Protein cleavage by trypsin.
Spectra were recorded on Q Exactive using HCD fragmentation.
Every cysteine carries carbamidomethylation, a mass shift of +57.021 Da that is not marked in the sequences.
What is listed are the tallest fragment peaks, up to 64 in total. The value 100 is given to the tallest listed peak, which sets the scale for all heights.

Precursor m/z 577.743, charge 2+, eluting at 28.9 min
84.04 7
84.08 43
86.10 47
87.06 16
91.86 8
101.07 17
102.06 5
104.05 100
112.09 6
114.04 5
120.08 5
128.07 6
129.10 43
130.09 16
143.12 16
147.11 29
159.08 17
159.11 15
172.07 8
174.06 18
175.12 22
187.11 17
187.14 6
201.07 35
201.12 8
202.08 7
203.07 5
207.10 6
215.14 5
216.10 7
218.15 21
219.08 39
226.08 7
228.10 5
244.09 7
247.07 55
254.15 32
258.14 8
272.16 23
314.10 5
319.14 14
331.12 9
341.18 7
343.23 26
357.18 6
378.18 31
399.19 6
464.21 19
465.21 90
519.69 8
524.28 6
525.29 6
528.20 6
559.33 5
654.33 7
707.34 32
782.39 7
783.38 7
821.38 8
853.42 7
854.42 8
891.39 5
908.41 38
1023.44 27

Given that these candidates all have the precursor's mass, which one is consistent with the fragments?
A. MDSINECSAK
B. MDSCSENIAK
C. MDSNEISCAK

C, sequence MDSNEISCAK. Totals of matched b and y ions: 7 for A, 6 for B and 9 for C.

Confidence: 99%
Fragment assignments:
147.11  y1 +K
218.15  y2 +A
378.18  y3 +C
465.21  y4 +S
707.34  y6 +EI
821.38  y7 +N
908.41  y8 +S
1023.44  y9 +D
247.07  b2 +MD
129.10  y1-H2O
130.09  y1-NH3
201.12  y2-NH3
219.08  a2
202.08  internal-SN
203.07  internal-DS
216.10  internal-NE-CO
226.08  internal-NE-H2O
244.09  internal-NE
331.12  internal-SNE
357.18  internal-NEI
84.04  imm E-H2O
84.08  imm K-NH3
86.10  imm L/I
87.06  imm N
102.06  imm E
104.05  imm M